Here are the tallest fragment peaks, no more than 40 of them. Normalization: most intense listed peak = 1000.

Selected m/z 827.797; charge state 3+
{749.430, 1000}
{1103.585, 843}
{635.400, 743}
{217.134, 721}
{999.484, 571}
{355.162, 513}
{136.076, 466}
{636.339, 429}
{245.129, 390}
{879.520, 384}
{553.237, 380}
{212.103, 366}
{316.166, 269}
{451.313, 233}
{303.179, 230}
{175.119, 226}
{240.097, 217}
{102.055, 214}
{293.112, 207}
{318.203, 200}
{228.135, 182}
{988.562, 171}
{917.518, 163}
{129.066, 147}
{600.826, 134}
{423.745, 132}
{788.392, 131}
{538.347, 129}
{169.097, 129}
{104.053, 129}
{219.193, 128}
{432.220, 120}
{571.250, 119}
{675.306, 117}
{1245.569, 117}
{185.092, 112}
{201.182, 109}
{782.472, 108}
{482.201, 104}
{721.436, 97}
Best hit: [iTRAQ8plex]-TTELPAADPFALAPFPSK[iTRAQ8plex]
Confidence: 0.99
Other possibilities: none in contention
Backbone bonds with an ion: 9 of 17; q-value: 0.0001; Measured neutral mass: 2480.369 Da; Order taken from the database: T1-L4, P5-A6, P9-A13
What each peak is: Imm-E 102.055, int(PFA) 316.166, y3^2 318.203, int(PAAD) 355.162, y1 451.313, y2 538.347, y3 635.400, a4 721.436, b4 749.430, y4 782.472, y5 879.520, b6 917.518, b7 988.562, b8 1103.585

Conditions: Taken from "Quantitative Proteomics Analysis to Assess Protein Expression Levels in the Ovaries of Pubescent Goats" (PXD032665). Derived from Capra hircus. enzyme=trypsin. For these measurements the instrument was Q Exactive HF.